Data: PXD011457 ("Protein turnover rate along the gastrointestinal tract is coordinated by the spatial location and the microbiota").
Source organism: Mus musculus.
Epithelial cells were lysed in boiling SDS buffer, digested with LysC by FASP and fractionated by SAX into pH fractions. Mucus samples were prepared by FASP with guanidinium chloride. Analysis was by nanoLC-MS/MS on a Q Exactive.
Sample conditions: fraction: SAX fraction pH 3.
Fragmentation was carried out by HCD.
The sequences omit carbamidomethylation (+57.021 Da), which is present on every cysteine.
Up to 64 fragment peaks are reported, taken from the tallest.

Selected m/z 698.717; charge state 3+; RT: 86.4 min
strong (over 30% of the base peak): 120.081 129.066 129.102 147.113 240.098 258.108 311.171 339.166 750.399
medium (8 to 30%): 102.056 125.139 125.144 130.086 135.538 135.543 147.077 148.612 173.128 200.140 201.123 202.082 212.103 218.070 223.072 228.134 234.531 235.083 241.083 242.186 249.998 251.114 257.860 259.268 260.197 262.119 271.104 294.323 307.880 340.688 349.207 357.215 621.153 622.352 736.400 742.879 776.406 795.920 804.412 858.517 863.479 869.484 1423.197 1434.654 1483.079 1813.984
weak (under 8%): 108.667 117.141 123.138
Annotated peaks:
mz,ion
102.06,a(1)+
120.08,F immonium
129.10,y(1)-H2O+
130.09,y(1)-NH3+
147.11,y(1)+
240.10,b(2)-H2O+
241.08,b(2)-NH3+
242.19,y(2)-H2O+
258.11,b(2)+
260.20,y(2)+
339.17,b(3)-H2O+
357.22,y(3)-NH3+
622.35,y(5)+
736.40,y(6)+
869.48,y(15)++
Top candidate: EQVLSVSRAFQINTFNLK, 90%
Mods: none
Chemical formula: C94H152N26O28
Explained intensity: 46%
Bonds covered: 6 of 17
From protein: Lysosome-associated membrane glycoprotein 2 (Lamp2, P17047)
Location: 339-356
Taxon: Mus musculus
Precursor neutral mass: 2093.129 Da